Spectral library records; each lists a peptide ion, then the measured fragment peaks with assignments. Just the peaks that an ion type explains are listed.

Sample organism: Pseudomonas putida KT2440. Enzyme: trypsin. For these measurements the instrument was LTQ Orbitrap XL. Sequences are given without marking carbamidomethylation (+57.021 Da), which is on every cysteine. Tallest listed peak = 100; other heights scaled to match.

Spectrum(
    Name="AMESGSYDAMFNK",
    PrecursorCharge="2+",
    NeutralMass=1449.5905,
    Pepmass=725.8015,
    ions=[(102.055,4,"imm E"),(104.053,4,"imm M"),(129.102,12,"y1-H2O"),(147.113,2,"y1"),(175.089,100,"a2"),(203.084,60,"b2"),(261.090,5,"int(ME)"),(261.155,18,"y2"),(332.127,8,"b3"),(408.223,24,"y3"),(539.263,12,"y4"),(610.302,18,"y5"),(888.394,12,"y7"),(975.408,7,"y8"),(1032.439,23,"y9"),(1119.468,38,"y10"),(1248.503,23,"y11")]
)
Assignment confidence: 0.99